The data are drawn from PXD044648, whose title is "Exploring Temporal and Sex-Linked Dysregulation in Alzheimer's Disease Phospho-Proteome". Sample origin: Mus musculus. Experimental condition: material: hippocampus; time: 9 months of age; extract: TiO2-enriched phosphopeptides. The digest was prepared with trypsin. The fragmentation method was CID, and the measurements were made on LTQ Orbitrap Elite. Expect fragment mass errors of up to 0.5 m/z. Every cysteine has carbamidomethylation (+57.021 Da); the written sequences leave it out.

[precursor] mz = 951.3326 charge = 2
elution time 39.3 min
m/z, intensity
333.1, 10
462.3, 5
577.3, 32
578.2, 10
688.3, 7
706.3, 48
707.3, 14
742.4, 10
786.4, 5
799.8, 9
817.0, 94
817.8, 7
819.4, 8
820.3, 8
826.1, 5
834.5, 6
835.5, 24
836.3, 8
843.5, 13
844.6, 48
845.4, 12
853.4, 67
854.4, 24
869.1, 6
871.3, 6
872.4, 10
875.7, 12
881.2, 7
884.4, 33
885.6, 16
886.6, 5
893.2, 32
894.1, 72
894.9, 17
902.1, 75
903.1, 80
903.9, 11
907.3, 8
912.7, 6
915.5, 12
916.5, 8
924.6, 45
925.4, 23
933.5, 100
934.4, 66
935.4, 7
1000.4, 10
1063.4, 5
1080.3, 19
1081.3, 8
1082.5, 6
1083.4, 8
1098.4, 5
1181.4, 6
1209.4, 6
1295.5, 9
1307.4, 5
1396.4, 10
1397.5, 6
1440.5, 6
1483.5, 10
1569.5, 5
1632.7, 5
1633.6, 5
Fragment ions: 333.1: y3; 462.3: y4; 577.3: y5; 706.3: y6; 819.4: y7; 1000.4: y8; 1396.4: y11; 1483.5: y12; 742.4: y12^2+; 799.8: y13^2+; 843.5: y14^2+; 1440.5: b12; 1569.5: b13; 688.3: y6-18; 1098.4: b10-98; 1307.4: b11-18; 578.2: y5 isotope; 707.3: y6 isotope; 1397.5: y11 isotope
Rank 1: ESSDST[Phospho]NTT[Phospho]IEDEDAK
Match confidence: 0.45
Alternatives: ESSDS[Phospho]TNTT[Phospho]IEDEDAK (confidence 0.25); ESSDSTNT[Phospho]T[Phospho]IEDEDAK (confidence 0.20)
These differ only in where the modification sits.
Protein: Calcium/calmodulin-dependent protein kinase type II subunit beta (Camk2b, P28652) | Species: Mus musculus | Precursor neutral mass: 1900.651 Da